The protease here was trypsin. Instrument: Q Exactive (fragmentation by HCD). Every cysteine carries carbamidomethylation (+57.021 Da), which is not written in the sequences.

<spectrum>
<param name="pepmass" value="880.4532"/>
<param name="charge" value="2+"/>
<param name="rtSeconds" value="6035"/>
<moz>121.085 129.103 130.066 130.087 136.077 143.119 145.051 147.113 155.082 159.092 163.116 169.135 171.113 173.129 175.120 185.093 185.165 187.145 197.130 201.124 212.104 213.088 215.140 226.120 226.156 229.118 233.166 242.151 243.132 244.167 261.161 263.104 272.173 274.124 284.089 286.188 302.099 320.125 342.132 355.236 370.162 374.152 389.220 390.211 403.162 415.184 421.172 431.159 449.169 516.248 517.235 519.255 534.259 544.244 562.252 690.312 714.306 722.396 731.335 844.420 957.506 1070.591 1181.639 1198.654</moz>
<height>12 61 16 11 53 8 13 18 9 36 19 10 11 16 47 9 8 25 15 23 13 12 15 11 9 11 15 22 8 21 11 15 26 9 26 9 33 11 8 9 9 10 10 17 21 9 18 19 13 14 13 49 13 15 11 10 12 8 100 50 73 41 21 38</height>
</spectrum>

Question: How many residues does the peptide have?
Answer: A total of 15 residues.

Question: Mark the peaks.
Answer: 175.120 -> y1, 390.211 -> y3, 519.255 -> y4, 731.335 -> y6, 844.420 -> y7, 957.506 -> y8, 1070.591 -> y9, 1198.654 -> y10, 302.099 -> b3, 449.169 -> b4, 562.252 -> b5, 690.312 -> b6, 714.306 -> y6-NH3, 284.089 -> b3-H2O, 431.159 -> b4-H2O, 544.244 -> b5-H2O, 421.172 -> a4, 534.259 -> a5, 185.093 -> int. PD-CO, 213.088 -> int. PD, 233.166 -> int. FI-CO, 242.151 -> int. IQ, 261.161 -> int. FI, 263.104 -> int. DF, 320.125 -> int. GDF, 342.132 -> int. PDE, 355.236 -> int. IQI, 389.220 -> int. FIQ

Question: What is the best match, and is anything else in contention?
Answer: EGDFIQILLPDESQR [0.99]

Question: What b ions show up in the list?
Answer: b3, b4, b5 and b6.